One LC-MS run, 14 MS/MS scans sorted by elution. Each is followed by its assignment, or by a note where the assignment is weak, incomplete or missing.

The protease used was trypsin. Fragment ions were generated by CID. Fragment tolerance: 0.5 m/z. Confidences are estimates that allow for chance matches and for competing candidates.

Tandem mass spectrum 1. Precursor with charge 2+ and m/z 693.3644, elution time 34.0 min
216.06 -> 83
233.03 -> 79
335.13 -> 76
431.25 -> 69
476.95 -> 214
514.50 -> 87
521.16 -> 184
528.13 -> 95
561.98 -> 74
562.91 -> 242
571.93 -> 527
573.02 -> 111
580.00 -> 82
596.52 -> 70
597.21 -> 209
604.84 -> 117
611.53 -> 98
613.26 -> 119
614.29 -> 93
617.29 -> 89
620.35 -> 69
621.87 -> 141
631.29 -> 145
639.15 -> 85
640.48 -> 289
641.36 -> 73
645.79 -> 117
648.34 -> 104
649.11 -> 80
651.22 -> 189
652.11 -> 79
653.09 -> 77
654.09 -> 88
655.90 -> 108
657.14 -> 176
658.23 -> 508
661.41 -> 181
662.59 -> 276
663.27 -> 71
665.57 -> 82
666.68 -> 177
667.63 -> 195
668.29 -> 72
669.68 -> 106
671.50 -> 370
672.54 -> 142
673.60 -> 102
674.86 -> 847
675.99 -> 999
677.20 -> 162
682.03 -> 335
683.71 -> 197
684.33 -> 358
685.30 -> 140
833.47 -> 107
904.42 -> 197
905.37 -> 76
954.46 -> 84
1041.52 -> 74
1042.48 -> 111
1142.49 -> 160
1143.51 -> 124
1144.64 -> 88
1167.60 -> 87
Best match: (+57.02)-SVTHANALTVMGK
Confidence: favoured
Alternative assignments: n/a
Assignments:
m/z 216.06: a2
m/z 335.13: y3
m/z 521.16: y10^2+
m/z 571.93: y11^2+
m/z 620.35: b12^2+
m/z 631.29: y6-NH3
m/z 648.34: y6
m/z 684.33: precursor-H2O^2+
m/z 833.47: y8
m/z 904.42: y9
m/z 905.37: y9 isotope
m/z 1041.52: y10
m/z 1142.49: y11
m/z 1143.51: y11 isotope

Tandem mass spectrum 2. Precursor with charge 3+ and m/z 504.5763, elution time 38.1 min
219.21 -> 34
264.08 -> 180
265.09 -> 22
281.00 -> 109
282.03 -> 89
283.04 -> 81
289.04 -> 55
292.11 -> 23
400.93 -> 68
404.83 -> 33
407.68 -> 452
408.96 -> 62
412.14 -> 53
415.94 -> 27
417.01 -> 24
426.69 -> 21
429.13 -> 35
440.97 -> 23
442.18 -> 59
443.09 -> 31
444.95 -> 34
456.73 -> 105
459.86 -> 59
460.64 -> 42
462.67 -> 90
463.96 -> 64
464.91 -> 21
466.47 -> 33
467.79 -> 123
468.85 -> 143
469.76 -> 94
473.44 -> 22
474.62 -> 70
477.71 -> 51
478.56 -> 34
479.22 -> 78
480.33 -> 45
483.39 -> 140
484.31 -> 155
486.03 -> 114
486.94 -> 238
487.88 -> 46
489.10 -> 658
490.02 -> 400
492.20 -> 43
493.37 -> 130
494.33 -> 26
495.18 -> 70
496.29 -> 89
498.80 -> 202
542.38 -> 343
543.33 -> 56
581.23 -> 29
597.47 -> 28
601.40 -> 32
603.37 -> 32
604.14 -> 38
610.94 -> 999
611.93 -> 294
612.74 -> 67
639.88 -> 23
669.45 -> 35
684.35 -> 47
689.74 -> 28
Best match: (+57.02)-SFHFQSFRENR
Confidence: favoured
Alternative assignments: n/a
Assignments:
m/z 264.08: a2
m/z 292.11: b2
m/z 407.68: y9^3+
m/z 429.13: b3
m/z 456.73: y10^3+
m/z 468.85: y7^2+
m/z 498.80: precursor-H2O^3+
m/z 542.38: y8^2+
m/z 610.94: y9^2+

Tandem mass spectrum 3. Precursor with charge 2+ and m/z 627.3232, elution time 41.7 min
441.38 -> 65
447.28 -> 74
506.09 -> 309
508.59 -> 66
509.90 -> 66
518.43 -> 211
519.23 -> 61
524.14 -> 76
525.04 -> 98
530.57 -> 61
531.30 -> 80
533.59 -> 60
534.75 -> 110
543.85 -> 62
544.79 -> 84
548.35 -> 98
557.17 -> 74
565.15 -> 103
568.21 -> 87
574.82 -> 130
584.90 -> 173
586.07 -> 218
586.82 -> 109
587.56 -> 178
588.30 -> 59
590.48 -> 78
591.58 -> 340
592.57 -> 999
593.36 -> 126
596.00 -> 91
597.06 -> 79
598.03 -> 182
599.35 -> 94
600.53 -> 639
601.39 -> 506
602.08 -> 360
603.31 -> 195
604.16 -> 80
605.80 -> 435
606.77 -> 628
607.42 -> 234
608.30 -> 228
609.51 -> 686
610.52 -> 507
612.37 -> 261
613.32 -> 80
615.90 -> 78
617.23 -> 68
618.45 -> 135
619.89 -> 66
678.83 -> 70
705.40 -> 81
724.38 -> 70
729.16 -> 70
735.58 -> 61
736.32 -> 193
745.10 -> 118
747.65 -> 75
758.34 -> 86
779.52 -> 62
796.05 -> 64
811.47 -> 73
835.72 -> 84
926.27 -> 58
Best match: no confident match

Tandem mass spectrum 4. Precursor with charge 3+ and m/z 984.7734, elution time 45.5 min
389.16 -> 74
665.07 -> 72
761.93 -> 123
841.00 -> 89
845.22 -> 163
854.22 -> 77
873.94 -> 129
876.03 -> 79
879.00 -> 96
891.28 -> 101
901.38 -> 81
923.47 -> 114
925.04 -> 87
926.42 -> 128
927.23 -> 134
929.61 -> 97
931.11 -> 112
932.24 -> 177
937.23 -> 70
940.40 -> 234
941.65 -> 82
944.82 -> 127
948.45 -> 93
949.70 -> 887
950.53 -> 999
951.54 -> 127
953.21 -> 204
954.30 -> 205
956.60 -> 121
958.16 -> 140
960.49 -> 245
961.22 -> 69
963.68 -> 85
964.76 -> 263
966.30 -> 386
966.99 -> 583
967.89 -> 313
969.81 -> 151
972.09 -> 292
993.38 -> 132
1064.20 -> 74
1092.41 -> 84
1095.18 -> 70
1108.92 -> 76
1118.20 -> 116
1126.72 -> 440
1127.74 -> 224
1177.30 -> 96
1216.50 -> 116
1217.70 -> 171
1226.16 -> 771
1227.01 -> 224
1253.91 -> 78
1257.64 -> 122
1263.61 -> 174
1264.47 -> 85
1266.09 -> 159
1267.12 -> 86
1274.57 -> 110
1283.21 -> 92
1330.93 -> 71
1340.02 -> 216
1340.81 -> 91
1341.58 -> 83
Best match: LC(+57.02)NNPTPQ(+0.98)FGGKDC(+57.02)VGDVTENQVC(+57.02)NK
Confidence: outside chance
Alternative assignments: LC(+57.02)NNPTPQFGGKDC(+57.02)VGDVTENQVC(+57.02)N(+0.98)K (outside chance); LC(+57.02)NNPTPQFGGKDC(+57.02)VGDVTENQVC(+57.02)NK selected as M+1 (outside chance); LC(+57.02)N(+0.98)NPTPQFGGKDC(+57.02)VGDVTENQVC(+57.02)NK (outside chance)
Assignments, taking the likeliest candidate:
m/z 761.93: y13^2+
m/z 873.94: b16^2+
m/z 891.28: y7
m/z 926.42: b8
m/z 940.40: y17^2+
m/z 972.09: b18-H2O^2+
m/z 1126.72: y20^2+
m/z 1226.16: y22^2+
m/z 1257.64: b23-H2O^2+
m/z 1263.61: y11
m/z 1264.47: y11 isotope
m/z 1283.21: y23^2+
m/z 1340.02: y24^2+

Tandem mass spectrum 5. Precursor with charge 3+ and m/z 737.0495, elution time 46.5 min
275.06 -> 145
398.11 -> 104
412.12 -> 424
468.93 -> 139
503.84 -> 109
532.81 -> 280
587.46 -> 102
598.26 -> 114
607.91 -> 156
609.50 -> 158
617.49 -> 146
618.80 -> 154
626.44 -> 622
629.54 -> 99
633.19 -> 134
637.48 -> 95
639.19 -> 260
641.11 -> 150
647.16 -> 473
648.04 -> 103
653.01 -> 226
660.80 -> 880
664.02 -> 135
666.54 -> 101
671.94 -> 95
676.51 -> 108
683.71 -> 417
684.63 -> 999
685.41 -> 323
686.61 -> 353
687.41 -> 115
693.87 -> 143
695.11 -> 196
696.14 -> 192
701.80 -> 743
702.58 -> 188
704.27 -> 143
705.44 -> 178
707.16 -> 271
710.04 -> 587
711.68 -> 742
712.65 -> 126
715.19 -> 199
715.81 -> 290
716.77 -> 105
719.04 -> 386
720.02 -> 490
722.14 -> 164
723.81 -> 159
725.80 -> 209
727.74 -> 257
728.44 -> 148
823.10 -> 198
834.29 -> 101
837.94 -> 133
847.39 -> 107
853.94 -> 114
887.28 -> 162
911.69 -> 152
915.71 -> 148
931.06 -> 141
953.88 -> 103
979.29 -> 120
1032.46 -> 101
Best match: (+57.02)-MREIVHIQIGQC(+57.02)GNQIGAK
Confidence: uncertain
Alternative assignments: M(+57.02)REIVHIQIGQC(+57.02)GNQIGAK (outside chance); MREIVH(+57.02)IQIGQC(+57.02)GNQIGAK (outside chance); MRE(+57.02)IVHIQIGQC(+57.02)GNQIGAK (outside chance)
Assignments, taking the likeliest candidate:
m/z 275.06: y3
m/z 468.93: b7^2+
m/z 532.81: b8^2+
m/z 587.46: b4
m/z 637.48: y12^2+
m/z 686.61: b5
m/z 693.87: y13^2+
m/z 847.39: y8
m/z 911.69: b15^2+
m/z 1032.46: y10

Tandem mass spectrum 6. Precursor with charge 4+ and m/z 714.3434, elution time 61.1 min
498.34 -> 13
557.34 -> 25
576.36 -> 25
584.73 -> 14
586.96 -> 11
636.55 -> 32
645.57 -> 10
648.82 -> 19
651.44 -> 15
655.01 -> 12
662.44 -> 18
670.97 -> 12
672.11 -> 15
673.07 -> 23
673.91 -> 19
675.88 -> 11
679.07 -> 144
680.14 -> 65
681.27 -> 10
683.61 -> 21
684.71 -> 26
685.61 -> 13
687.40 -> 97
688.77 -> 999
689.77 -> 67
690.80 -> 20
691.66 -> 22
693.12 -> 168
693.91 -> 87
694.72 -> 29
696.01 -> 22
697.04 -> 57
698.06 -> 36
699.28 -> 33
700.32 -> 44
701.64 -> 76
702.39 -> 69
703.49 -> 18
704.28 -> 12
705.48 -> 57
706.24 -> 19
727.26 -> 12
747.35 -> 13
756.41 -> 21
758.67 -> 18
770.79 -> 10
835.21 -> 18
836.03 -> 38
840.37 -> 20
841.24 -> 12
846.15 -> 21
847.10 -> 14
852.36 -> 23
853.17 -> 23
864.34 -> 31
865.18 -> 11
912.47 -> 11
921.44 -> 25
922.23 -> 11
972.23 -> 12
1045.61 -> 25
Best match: no reliable match

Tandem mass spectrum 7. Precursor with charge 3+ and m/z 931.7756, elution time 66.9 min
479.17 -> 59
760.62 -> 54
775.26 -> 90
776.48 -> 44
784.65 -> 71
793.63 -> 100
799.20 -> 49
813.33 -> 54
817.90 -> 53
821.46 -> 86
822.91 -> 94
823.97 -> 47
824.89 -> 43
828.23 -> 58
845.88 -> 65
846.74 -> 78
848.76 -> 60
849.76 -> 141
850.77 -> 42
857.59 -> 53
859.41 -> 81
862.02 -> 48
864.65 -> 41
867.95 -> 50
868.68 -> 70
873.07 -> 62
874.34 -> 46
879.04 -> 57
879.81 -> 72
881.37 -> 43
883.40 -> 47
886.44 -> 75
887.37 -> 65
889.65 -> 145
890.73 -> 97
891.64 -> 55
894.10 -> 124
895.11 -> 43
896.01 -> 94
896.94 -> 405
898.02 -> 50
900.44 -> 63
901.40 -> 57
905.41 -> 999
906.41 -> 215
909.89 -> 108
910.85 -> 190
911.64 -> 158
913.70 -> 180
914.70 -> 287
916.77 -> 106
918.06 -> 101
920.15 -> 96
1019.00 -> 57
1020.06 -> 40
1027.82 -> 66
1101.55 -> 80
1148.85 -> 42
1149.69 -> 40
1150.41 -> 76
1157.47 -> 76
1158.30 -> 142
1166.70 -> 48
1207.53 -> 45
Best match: HTGPGILSMANAGPNTN(+0.98)GSQFFIC(+57.02)TAK selected as M+1
Confidence: probable
Alternative assignments: n/a
Molecular formula: C120H186N34O39S2 | Intensity explained: 34% | Bond coverage: 7 of 26
Assignments:
m/z 479.17: y4
m/z 793.63: y14^2+
m/z 817.90: b17^2+
m/z 889.65: b19^2+
m/z 894.10: b9
m/z 895.11: b9 isotope
m/z 905.41: y17-H2O^2+
m/z 914.70: y17^2+
m/z 1150.41: b12
m/z 1157.47: b23^2+
m/z 1158.30: y10
m/z 1207.53: b13

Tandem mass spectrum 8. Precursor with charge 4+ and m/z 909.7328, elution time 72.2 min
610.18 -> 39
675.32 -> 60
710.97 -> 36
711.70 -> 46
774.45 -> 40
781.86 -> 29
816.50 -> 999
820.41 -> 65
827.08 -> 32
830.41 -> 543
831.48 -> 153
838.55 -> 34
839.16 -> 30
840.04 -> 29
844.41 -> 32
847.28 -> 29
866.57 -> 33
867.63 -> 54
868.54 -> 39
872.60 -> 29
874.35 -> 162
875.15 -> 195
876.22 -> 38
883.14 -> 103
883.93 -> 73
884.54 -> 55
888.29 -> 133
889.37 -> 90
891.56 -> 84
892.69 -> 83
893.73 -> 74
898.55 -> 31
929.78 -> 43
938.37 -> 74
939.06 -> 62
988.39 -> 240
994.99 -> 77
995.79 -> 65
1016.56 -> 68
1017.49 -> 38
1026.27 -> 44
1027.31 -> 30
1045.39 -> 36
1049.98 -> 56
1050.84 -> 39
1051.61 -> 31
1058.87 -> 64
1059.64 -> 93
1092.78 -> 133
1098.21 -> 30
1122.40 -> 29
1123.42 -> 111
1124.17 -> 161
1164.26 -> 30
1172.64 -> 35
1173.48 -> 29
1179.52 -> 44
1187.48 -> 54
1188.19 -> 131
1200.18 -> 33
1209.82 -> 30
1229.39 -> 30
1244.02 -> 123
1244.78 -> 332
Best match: (+57.02)-KGNTALHIAALAGQDEVVRELVNYGANVNAQSQK
Confidence: outside chance
Alternative assignments: KGNTALH(+57.02)IAALAGQDEVVRELVNYGANVNAQSQK (outside chance)
Assignments, taking the likeliest candidate:
m/z 675.32: y6
m/z 774.45: y7
m/z 830.41: y23^3+
m/z 888.29: y8
m/z 889.37: y8 isotope
m/z 1059.64: y19^2+
m/z 1179.52: y11
m/z 1244.78: y23^2+

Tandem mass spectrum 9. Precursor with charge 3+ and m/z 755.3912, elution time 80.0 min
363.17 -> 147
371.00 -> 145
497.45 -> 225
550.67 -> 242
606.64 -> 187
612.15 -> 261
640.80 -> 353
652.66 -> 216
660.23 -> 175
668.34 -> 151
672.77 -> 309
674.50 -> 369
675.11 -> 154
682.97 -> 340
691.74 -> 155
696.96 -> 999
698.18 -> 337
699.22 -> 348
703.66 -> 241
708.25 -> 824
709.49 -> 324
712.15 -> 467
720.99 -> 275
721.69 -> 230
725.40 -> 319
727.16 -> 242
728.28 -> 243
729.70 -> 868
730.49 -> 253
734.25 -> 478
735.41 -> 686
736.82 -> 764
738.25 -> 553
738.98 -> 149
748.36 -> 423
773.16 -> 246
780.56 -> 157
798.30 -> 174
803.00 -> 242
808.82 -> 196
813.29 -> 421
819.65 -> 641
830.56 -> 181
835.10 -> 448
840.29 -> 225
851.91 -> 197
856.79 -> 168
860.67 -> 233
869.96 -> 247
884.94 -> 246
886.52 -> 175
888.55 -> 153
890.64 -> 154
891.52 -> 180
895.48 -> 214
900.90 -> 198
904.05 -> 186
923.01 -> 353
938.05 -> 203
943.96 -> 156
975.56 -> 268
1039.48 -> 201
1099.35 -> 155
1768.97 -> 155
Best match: TRLQQELDDLLVDLDH(+57.02)QR
Confidence: favoured
Alternative assignments: n/a
Assignments:
m/z 363.17: y5^2+
m/z 497.45: y3
m/z 550.67: b9^2+
m/z 606.64: b10^2+
m/z 612.15: y4
m/z 640.80: y10^2+
m/z 725.40: y5
m/z 819.65: y13^2+
m/z 840.29: y6
m/z 884.94: b15^2+
m/z 1099.35: b9

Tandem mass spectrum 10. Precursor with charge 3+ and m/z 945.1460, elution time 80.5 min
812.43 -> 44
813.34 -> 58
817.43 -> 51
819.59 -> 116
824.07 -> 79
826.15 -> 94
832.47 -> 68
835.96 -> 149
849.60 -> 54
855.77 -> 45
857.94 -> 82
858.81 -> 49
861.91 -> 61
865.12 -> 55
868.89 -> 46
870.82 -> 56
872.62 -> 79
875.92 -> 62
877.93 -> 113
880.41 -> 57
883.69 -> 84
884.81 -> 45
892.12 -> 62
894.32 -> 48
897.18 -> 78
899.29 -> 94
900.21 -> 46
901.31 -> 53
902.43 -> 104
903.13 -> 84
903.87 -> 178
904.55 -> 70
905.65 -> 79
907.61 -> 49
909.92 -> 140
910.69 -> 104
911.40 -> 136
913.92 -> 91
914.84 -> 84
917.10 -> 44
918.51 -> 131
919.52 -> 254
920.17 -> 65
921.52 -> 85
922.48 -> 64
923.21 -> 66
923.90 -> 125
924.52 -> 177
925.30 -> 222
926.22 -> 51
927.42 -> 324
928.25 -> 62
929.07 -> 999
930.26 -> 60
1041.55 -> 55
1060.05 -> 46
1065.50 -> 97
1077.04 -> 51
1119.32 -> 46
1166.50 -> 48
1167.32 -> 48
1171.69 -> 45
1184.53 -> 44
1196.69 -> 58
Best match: (+57.02)-ILFHGEGDQEPELDPGDVIIVLDQK
Confidence: outside chance
Alternative assignments: n/a
Assignments:
m/z 819.59: b14^2+
m/z 826.15: y15^2+
m/z 927.42: y8
m/z 928.25: y8 isotope
m/z 1196.69: y11

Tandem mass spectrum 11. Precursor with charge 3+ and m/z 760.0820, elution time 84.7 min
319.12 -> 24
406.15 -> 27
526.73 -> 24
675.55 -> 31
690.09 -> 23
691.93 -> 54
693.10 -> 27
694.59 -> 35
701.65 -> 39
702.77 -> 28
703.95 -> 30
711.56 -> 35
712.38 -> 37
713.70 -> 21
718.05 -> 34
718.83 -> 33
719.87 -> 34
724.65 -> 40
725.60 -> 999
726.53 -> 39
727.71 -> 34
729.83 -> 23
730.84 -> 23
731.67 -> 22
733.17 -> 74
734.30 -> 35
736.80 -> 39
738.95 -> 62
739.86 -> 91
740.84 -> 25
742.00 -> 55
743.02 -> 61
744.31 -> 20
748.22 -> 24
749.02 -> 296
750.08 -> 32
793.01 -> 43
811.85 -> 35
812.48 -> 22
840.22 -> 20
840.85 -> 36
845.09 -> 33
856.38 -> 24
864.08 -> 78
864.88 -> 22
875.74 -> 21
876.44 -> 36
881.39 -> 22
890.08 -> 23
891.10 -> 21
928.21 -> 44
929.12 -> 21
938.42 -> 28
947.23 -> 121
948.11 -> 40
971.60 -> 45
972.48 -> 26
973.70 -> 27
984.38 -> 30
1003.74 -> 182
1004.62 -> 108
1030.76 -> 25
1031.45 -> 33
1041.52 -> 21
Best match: (+57.02)-SKINVNEIFYDLVRQINR
Confidence: outside chance
Alternative assignments: SK(+57.02)INVNEIFYDLVRQINR (outside chance)
Assignments, taking the likeliest candidate:
m/z 947.23: y15^2+
m/z 1003.74: y16^2+

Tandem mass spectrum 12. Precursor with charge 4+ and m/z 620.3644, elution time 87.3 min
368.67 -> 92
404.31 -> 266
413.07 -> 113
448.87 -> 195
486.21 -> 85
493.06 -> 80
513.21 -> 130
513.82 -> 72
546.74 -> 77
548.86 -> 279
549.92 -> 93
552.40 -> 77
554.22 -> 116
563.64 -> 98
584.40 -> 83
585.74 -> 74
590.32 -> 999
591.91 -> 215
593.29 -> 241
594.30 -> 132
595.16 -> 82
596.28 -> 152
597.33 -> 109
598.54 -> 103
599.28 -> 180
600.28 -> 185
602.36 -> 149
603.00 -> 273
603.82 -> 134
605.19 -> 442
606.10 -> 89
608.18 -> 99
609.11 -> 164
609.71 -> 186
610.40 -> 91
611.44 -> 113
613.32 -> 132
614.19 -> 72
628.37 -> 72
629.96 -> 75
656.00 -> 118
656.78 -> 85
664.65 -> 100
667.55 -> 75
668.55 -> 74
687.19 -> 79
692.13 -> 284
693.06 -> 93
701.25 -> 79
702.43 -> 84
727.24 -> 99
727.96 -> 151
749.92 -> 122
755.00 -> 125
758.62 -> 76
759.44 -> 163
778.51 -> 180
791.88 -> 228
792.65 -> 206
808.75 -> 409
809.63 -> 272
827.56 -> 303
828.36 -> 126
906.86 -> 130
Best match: (+57.02)-RQVLLSAAEAAEVILRVDNIIK
Confidence: favoured
Alternative assignments: n/a
Assignments:
m/z 448.87: b8^2+
m/z 548.86: b10^2+
m/z 554.22: b4
m/z 584.40: b11^2+ or y5-H2O
m/z 602.36: y5
m/z 667.55: b5
m/z 692.13: y12^2+
m/z 701.25: y6
m/z 755.00: b14^2+
m/z 791.88: y14^2+
m/z 827.56: y15^2+
m/z 906.86: y17^2+

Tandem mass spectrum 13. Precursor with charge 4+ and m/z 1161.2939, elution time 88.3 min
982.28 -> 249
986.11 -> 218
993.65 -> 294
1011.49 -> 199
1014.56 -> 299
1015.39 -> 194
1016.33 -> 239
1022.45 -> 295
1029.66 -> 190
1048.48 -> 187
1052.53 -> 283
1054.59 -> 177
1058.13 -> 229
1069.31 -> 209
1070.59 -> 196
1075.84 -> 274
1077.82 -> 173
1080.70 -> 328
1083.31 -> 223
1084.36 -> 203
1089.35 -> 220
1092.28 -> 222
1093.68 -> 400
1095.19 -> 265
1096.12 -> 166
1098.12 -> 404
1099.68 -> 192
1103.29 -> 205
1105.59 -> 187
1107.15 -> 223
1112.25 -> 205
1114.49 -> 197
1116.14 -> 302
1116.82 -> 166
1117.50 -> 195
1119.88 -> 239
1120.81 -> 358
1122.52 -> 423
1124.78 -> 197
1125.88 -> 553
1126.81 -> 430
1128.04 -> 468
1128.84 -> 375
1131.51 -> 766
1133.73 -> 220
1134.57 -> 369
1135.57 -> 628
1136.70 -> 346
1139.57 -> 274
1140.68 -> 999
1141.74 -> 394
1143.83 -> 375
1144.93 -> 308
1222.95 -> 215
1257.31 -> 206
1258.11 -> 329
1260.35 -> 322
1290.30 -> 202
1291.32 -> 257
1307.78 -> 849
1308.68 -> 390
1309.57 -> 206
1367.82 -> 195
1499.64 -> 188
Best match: none found

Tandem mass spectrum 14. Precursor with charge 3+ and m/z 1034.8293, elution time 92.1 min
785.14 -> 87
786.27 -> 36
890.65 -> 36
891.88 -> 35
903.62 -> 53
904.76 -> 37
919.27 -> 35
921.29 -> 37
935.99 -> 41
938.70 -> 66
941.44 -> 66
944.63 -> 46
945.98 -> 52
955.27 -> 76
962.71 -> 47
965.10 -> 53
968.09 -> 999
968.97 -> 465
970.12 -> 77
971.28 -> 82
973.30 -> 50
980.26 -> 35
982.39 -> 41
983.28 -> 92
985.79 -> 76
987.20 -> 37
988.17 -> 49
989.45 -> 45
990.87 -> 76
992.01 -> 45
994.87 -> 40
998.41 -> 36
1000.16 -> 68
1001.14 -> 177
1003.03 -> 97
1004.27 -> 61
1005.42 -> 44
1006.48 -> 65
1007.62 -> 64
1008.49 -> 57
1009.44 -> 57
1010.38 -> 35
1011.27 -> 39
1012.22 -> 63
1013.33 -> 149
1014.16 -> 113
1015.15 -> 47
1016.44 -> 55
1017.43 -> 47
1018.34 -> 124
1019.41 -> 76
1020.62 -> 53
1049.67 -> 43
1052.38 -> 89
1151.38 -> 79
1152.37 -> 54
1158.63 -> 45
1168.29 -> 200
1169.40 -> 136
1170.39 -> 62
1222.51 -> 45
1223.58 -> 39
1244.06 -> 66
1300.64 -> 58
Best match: (+57.02)-SDLFQEDLYPPTAGPDPALTAEEWLGGR
Confidence: outside chance
Alternative assignments: n/a
Assignments:
m/z 785.14: y15^2+
m/z 968.09: y19^2+
m/z 1018.34: y9
m/z 1019.41: y9 isotope
m/z 1168.29: b9
m/z 1169.40: b9 isotope